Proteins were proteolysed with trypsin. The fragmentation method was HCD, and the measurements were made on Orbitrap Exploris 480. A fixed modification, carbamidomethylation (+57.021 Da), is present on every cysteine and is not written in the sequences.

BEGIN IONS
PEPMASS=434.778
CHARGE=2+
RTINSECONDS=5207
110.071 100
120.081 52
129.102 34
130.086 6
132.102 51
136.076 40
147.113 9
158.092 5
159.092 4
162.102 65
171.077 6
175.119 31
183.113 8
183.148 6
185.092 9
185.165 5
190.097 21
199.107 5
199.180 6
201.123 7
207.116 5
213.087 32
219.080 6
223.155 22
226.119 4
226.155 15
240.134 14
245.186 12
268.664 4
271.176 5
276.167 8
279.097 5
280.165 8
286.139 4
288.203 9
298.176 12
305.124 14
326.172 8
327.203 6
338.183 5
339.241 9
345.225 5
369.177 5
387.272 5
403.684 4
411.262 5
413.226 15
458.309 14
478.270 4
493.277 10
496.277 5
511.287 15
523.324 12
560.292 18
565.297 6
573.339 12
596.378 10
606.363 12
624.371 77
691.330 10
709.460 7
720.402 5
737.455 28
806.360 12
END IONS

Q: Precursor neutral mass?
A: 867.541 Da, calculated as (m/z − 1.00728) × 2.

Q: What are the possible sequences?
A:
- KPTPSLLI, probability 99%

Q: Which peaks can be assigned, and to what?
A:
132.102,y1
226.155,b2
245.186,y2
280.165,int. PSL-H2O
286.139,int. TPS
298.176,int. PSL
327.203,b3
411.262,int. PSLL
493.277,b5-H2O
496.277,int. PTPSL
511.287,b5
596.378,a6
606.363,b6-H2O
624.371,b6
709.460,a7
737.455,b7
Further peaks fit a co-eluting peptide: EKEVGNLYDMFHTR, 4+, precursor 435.46. Ions: y1 175.119, y2 276.167, y3 413.226, y4 560.292, y5 691.330, y6 806.360